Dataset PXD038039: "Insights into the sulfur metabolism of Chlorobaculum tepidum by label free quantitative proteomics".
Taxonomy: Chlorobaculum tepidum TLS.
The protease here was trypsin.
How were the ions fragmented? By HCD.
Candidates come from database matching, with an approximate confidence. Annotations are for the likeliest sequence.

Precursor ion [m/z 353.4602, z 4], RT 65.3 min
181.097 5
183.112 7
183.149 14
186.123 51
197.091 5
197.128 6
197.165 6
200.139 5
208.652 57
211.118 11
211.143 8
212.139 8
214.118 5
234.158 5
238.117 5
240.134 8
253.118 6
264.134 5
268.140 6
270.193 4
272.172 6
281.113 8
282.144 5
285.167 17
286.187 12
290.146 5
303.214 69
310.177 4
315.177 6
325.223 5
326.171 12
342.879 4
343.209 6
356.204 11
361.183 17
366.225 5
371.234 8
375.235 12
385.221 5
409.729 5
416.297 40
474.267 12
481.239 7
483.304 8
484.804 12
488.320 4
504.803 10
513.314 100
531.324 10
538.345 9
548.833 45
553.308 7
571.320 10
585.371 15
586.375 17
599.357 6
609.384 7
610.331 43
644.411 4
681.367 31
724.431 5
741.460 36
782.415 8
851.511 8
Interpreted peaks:
- 303.21: y2 +KR
- 416.30: y3 +L
- 208.65: y3++
- 531.32: y4 +D
- 644.41: y5 +I
- 741.46: y6 +P
- 371.23: y6++
- 484.80: y8++ +AR
- 513.31: y9++ +G
- 548.83: y10++ +A
- 366.23: y10+++
- 599.36: y11++ +T
- 214.12: b2 +NV
- 286.19: y2-NH3
- 200.14: y3-NH3++
- 724.43: y6-NH3
- 504.80: y9-NH3++
- 197.09: b2-NH3
- 186.12: a2
- 183.15: internal PI-CO
- 211.14: internal PI
- 285.17: internal GAR
- 326.17: internal PID
- 356.20: internal AGAR
Candidate: NVTAGARPIDLKR
Confidence in the match: confident
Mods: none
Molecular formula: C60H107N21O18
Monoisotopic mass: 1409.8103 Da
Intensity explained: 61%
Bonds covered: 9 of 12
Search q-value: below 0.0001
Taxon: Chlorobaculum tepidum
Precursor neutral mass: 1409.812 Da
Order not fixed by the main ion series: N1-V2, A6-R7, K12-R13